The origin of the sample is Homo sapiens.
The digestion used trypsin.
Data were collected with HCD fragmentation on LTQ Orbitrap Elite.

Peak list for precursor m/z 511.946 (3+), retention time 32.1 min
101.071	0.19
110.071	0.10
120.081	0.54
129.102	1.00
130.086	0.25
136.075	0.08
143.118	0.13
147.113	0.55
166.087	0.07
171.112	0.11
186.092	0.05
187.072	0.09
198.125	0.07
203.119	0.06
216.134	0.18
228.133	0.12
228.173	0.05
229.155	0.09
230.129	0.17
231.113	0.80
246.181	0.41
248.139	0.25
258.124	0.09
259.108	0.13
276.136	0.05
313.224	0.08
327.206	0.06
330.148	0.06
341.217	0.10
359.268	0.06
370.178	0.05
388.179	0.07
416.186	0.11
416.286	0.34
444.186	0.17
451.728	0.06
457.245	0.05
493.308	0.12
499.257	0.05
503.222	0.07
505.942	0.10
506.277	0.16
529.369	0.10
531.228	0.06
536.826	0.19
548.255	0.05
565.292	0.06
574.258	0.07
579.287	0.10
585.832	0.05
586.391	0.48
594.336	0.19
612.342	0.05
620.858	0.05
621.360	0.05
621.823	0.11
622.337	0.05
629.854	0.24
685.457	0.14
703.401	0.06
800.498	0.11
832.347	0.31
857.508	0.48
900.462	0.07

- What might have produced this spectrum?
  1. QFADSKGDVGLGLVK [0.99]

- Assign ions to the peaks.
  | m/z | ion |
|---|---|
| 129.102 | y1-H2O |
| 147.113 | y1 |
| 120.081 | immonium F |
| 857.508 | y9 |
| 586.391 | y6 |
| 246.181 | y2 |
| 416.286 | y4 |
| 832.347 | b8-NH3 |
| 130.086 | y1-NH3 |
| 248.139 | a2 |
| 629.854 | y13++ |
| 536.826 | y11++ |
| 101.071 | a1 |
| 594.336 | y12++ |
| 216.134 | SK internal |
| 444.186 | b4-H2O |
| 506.277 | p-NH3+++ |
| 685.457 | y7 |
| 143.118 | GL-CO internal |
| 259.108 | b2-NH3 |
| 493.308 | y10++ |
| 228.133 | GLG internal |
| 800.498 | y8 |
| 416.186 | b8-H2O++ |
| 171.112 | GL internal |
| 341.217 | GLGL internal |
| 579.287 | b12-H2O++ |
| 529.369 | y5 |
| 505.942 | p-H2O+++ |
| 229.155 | y2-NH3 |
| 187.072 | AD internal |
| 258.124 | b2-H2O |
| 198.125 | SK-H2O internal |
| 531.228 | b5-H2O |
| 703.401 | y14++ |
| 330.148 | b3-NH3 |
| 359.268 | y3 |
| 228.173 | y2-H2O |
| 276.136 | b2 |
| 621.360 | y13-H2O++ M+1 |
| 585.832 | y12-NH3++ |
| 620.858 | y13-H2O++ |

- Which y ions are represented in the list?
  y1, y2, y3, y4, y5, y6, y7, y8, y9, y10, y11, y12, y13 and y14.

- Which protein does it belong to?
  Staphylococcal nuclease domain-containing protein 1 (SND1, Q7KZF4), residues 843 to 857.